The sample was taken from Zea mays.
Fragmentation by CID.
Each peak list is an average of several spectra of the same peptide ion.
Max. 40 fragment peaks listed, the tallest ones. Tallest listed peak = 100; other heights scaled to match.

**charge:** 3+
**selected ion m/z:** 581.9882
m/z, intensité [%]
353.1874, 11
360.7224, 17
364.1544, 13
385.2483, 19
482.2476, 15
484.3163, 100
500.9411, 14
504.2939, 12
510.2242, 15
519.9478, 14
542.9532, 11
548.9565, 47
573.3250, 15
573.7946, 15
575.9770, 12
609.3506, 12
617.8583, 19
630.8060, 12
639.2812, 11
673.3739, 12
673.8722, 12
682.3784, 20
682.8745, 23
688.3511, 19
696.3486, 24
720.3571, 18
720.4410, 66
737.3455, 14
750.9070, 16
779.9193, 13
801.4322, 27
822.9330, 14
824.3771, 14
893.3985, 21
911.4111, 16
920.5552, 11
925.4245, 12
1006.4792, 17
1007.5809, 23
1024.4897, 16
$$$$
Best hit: VSGHEQVSSLHVVIPR
Match confidence: near certain, 99%
PTMs: none | Calculated monoisotopic mass: 1742.9428 Da | Backbone bonds with an ion: 11 of 15
Annotated peaks: 360.72 -> y6(2+), 385.25 -> y3, 484.32 -> y4, 500.94 -> y13(3+), 504.29 -> y9(2+), 510.22 -> b5, 519.95 -> y14(3+), 548.96 -> y15(3+), 575.98 -> precursor-H2O(3+), 609.35 -> y11-NH3(2+), 617.86 -> y11(2+), 630.81 -> b12(2+), 673.37 -> y12-H2O(2+), 673.87 -> y12-H2O(2+) isotope, 682.38 -> y12(2+), 682.87 -> y12(2+) isotope, 720.44 -> y6, 737.35 -> b7, 750.91 -> y13(2+), 822.93 -> y15(2+), 824.38 -> b8, 893.40 -> b9-H2O, 911.41 -> b9, 920.56 -> y8, 1006.48 -> b10-H2O, 1007.58 -> y9, 1024.49 -> b10